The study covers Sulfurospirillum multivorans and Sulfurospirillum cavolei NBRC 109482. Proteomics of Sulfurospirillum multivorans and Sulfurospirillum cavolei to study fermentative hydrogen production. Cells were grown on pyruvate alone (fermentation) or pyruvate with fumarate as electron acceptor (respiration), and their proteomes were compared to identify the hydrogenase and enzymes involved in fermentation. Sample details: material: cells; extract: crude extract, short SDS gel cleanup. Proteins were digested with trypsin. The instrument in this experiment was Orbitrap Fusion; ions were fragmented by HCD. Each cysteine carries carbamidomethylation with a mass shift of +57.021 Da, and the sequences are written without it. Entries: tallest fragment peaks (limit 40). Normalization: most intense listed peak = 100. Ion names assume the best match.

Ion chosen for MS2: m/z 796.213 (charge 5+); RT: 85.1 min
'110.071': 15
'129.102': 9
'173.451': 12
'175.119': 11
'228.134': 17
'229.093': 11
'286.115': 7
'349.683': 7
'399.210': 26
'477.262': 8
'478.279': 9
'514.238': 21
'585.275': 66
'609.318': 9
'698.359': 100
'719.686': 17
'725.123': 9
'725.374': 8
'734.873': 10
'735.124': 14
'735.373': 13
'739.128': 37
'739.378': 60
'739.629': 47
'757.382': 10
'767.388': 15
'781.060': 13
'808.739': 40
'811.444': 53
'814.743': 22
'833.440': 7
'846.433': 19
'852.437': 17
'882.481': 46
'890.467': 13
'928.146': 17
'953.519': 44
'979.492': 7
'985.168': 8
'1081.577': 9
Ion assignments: 175.12 is y1; 399.21 is y3; 514.24 is y4; 585.28 is y5; 698.36 is y6; 349.68 is y6^2; 811.44 is y7; 882.48 is y8; 953.52 is y9; 477.26 is y9^2; 1081.58 is y11; 228.13 is b2; 478.28 is b4; 609.32 is b5; 767.39 is b7; 719.69 is b19^3; 757.38 is b20^3; 781.06 is b21^3; 814.74 is b22^3; 852.44 is b23^3; 928.15 is b25^3; 985.17 is b27^3; 846.43 is b8-18; 229.09 is internal-NN; 286.12 is internal-NNG; 110.07 is H immonium
Sequences that fit:
* INLHMSAPLADEKEDQLHNIATLLNNGAAAILADSHR (confident)
Theoretical neutral mass: 3976.0225 Da
Explained intensity: 68%
Cleavages seen: 20 of 36
Source protein: Dihydroorotase (SMUL_1401, A0AA86AMT9)
Species: Sulfurospirillum multivorans
Order taken from the database: I1-N2, L3-H4, S6-A7, P8-N19, L24-N25, S35-H36